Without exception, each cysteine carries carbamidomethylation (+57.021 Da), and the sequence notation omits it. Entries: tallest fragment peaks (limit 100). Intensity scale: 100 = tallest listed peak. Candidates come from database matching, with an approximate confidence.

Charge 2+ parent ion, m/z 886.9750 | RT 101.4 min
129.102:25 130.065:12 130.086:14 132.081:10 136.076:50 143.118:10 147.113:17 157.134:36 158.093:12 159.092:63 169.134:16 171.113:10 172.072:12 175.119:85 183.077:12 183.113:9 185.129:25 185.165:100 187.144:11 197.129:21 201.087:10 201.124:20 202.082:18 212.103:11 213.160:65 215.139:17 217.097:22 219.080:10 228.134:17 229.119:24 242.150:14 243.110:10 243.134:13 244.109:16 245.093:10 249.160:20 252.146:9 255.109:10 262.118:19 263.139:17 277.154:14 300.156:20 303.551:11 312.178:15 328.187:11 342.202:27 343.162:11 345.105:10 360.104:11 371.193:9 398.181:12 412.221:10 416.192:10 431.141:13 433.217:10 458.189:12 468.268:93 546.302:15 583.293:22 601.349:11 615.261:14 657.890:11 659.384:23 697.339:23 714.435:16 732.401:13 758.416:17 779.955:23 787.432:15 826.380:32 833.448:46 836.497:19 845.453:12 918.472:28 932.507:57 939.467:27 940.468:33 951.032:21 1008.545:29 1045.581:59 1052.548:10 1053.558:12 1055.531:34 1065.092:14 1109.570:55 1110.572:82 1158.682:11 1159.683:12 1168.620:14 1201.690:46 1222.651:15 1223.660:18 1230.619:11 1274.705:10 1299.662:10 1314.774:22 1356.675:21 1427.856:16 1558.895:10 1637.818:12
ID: AIADEDLLVTSVLSGNR
Match confidence: very high, 99%
Modifications: none
Molecular formula: C75H129N21O28
Mass error: +2.2 ppm
Cleavages seen: 9 of 16
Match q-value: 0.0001
Precursor neutral mass: 1771.935 Da
Order not fixed by the main ion series: A1-I2, A3-D4, E5-D6, S11-V12, S14-N16
Matched peaks: a2 157.134 | y1-17 158.093 | y1 175.119 | b2 185.129 | internal-IAD 300.156 | internal-DLL 342.202 | internal-DED 360.104 | b4 371.193 | y4-17 416.192 | internal-ADED 431.141 | y4 433.217 | y5 546.302 | b6 615.261 | y7 732.401 | y8 833.448 | y9 932.507 | b11-18 1110.572 | y11 1158.682 | y11 isotope 1159.683

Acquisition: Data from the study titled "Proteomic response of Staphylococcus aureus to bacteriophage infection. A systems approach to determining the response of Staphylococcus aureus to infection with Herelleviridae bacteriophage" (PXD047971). Species: Staphylococcus aureus. The sample: strain: SA191REV (sequence type 239); material: cells; medium: LB. enzyme=trypsin. Analysis was carried out on Q Exactive HF.